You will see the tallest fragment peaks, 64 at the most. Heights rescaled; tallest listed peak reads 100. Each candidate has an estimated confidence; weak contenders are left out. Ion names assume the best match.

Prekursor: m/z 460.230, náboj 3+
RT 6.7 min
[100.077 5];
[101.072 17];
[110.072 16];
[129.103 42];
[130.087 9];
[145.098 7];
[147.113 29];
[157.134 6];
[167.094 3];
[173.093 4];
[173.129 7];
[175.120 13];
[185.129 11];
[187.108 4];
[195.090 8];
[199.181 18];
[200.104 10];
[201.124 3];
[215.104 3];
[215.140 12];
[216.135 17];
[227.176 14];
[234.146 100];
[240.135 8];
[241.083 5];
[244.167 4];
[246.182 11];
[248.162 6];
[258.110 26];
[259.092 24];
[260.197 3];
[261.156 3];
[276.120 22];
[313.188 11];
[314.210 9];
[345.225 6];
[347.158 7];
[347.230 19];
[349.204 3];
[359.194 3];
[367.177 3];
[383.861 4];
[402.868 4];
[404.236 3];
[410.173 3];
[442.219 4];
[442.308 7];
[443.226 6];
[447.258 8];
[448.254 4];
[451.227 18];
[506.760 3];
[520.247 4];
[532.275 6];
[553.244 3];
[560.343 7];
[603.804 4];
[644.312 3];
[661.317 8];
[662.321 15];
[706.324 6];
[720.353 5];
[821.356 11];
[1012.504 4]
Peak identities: 101.072 [Imm-Q], 110.072 [Imm-H], 129.103 [y1-H2O], 130.087 [y1-NH3], 145.098 [a2], 147.113 [y1], 173.093 [b2], 248.162 [y2], 349.204 [y6(2+)], 359.194 [y3-NH3], 367.177 [b4], 383.861 [y10(3+)], 402.868 [y11(3+)], 410.173 [b8(2+)], 447.258 [y4], 506.760 [y9(2+)], 553.244 [b6], 560.343 [y5], 603.804 [y11(2+)], 1012.504 [y9]
First choice: ATGHADEHLAQTK
Estimated confidence: almost certain, 99%
Alternatives: -
Mods: none; Formula: C57H91N19O21; Theoretical neutral mass: 1377.6637 Da; Explained intensity: 27%; Precursor neutral mass: 1377.668 Da

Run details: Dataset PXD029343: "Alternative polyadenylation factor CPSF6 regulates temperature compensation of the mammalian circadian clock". The sample under study is from Homo sapiens. Sample conditions: strain: U-2 OS; material: cells. Proteins were proteolysed with trypsin. Acquired on Q Exactive HF with HCD.